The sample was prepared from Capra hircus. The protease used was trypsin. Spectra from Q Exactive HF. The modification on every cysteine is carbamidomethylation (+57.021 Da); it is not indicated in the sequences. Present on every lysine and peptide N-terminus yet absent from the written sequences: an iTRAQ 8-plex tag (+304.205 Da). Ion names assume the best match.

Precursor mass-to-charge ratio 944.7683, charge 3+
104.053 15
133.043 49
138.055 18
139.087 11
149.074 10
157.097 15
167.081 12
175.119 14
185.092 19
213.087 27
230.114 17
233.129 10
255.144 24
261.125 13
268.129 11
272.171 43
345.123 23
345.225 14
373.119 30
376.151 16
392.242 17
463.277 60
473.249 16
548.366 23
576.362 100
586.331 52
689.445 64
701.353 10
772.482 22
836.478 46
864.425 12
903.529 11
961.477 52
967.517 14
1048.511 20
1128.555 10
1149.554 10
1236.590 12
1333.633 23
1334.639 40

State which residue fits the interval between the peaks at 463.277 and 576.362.
Observed 113.085, residue mass 113.084, matched to leucine or isoleucine (L/I).

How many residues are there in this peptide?
22 residues in total.

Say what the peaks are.
y1	175.119
y2	272.171
y4	473.249
y5	586.331
y6	701.353
y7	864.425
y8	961.477
y9	1048.511
y10	1149.554
y11	1236.590
y12	1333.633
b1	392.242
b2	463.277
b3	576.362
b4	689.445
b5	836.478
b6	967.517
y2-NH3	255.144
b5-CH4SO	772.482
b6-CH4SO	903.529
a3	548.366
int PS-CO	157.097
int PS-H2O	167.081
int PS	185.092
int PD	213.087
int IM(ox)-CO	233.129
int IM(ox)	261.125
int CPS	345.123
int CPD	373.119
int PYD	376.151
imm M	104.053
imm C(cam)	133.043

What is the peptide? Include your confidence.
SAIIM(ox)MCPDCPSTSPYDLSNPR 95%

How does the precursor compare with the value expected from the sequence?
Theory gives m/z 944.7708; the error is then -2.6 ppm.

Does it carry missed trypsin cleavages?
It has none.

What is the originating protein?
Fetuin B (FETUB, A0A452FD71), residues 146 to 167; the same sequence is also encoded elsewhere (other genes: 1).

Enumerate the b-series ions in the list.
b1, b2, b3, b4, b5 and b6.